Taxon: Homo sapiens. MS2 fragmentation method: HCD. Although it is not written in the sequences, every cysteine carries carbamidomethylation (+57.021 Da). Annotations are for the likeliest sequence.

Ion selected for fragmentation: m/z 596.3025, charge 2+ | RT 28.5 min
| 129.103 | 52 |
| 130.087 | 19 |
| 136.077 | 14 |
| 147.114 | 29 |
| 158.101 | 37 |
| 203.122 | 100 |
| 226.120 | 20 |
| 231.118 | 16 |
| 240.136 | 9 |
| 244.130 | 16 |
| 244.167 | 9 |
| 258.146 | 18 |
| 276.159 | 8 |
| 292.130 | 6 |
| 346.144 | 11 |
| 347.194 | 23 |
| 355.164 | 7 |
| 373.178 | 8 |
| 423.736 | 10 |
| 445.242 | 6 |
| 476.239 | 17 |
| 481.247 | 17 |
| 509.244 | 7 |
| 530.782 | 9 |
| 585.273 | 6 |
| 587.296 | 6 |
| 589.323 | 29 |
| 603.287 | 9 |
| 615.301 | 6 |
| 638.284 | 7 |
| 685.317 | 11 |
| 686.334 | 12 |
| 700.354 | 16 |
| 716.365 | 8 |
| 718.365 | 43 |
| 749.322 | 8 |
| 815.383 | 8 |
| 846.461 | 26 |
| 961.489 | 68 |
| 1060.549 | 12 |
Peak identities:
ion	m/z
y1-H2O	129.103
y1-NH3	130.087
y1	147.114
a2	203.122
b2	231.118
internal DK	244.130
y2-H2O	258.146
y2	276.159
b3	346.144
y3	347.194
y7++	423.736
y4	476.239
y8++	481.247
y9++	530.782
b5-H2O	585.273
precursor-H2O++	587.296
y5	589.323
b5	603.287
y6-H2O	700.354
b6	716.365
y6	718.365
y7	846.461
y8	961.489
y9	1060.549
Likeliest peptide: MVDKELEAEK (confidence 99%)
Elemental formula: C50H86N12O19S
Theoretical neutral mass: 1190.5853 Da
Cleavages seen: 9 of 9
Protein match: GRIP and coiled-coil domain-containing protein 2 (GCC2, Q8IWJ2)
Residues: 1098-1107
Residues whose order the peaks leave open: none